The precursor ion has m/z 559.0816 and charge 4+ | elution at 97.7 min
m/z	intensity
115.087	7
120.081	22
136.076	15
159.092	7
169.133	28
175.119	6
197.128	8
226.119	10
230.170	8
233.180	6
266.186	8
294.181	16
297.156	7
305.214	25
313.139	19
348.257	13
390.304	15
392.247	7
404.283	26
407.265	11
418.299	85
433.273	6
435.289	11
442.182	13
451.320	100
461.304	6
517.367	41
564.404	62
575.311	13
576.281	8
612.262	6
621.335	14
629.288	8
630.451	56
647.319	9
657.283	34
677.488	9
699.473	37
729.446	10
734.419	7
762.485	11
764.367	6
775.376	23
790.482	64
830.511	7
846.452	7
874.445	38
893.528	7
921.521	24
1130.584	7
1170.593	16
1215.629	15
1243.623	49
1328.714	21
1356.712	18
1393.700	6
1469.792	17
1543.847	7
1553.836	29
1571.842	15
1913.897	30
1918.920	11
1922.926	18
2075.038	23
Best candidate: unassigned

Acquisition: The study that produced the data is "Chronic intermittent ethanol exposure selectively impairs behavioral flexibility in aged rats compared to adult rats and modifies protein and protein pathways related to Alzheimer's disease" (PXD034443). The sample derives from Rattus norvegicus. Sample details: material: hippocampus; time: aged (70 weeks old at start); tmt mix: ethanol gavage and water gavage rats; fraction: 18. Digest: trypsin. Acquisition was done on Q Exactive HF.